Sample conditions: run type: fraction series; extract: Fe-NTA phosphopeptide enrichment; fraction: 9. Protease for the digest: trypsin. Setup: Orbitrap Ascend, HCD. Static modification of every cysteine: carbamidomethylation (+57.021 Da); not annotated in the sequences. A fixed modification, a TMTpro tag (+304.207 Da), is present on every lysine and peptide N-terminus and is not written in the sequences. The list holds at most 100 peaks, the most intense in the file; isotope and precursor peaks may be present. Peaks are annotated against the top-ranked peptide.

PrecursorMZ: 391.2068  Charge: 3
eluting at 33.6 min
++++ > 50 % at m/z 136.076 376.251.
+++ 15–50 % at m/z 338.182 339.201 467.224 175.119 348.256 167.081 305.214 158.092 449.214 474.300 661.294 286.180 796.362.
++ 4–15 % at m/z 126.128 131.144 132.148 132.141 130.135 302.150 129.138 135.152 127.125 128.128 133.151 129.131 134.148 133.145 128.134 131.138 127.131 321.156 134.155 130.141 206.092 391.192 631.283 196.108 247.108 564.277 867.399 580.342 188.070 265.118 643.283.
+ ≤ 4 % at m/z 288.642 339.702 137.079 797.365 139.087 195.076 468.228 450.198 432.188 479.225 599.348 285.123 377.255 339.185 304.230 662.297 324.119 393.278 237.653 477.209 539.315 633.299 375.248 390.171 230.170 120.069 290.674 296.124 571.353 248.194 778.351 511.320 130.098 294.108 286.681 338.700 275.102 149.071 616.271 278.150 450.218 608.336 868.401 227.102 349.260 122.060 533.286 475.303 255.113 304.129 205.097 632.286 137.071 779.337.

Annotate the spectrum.
- y1 +R, 175.12
- y2 +Y, 338.18
- y3 +E, 467.22
- y4 +P, 564.28
- y5 +S[-18.0106], 633.30
- y6 +Y, 796.36
- b1 +A, 376.25
- b2 +Y, 539.32
- b3 +S[-18.0106], 608.34
- y1-NH3, 158.09
- y2-NH3, 321.16
- y3-H2O, 449.21
- y3-NH3, 450.20
- y5-NH3, 616.27
- y6-H2O, 778.35
- y6-NH3, 779.34
- a1, 348.26
- a2, 511.32
- a3, 580.34
- internal S[-18.0106]P-CO, 139.09
- internal S[-18.0106]P-H2O, 149.07
- internal S[-18.0106]P, 167.08
- internal PE, 227.10
- internal S[-18.0106]PE, 296.12
- imm Y, 136.08
- tag ion, 305.21
- tag reporter, 126.13
- tag reporter, 127.13
- tag reporter, 127.13
- tag reporter, 128.13
- tag reporter, 128.13
- tag reporter, 129.13
- tag reporter, 129.14
- tag reporter, 130.14
- tag reporter, 130.14
- tag reporter, 131.14
- tag reporter, 131.14
- tag reporter, 132.14
- tag reporter, 132.15
- tag reporter, 133.15
- tag reporter, 133.15
- tag reporter, 134.15
- tag reporter, 134.16
- tag reporter, 135.15
- imm Y M+1, 137.08
- y2 M+1, 339.19
- a1 M+1, 349.26
- b1 M+1, 377.26
- y3-H2O M+1, 450.22
- y3 M+1, 468.23
- y6 M+1, 797.37

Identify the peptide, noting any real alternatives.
{"AYS[-18.0106]PEYR": "90%"}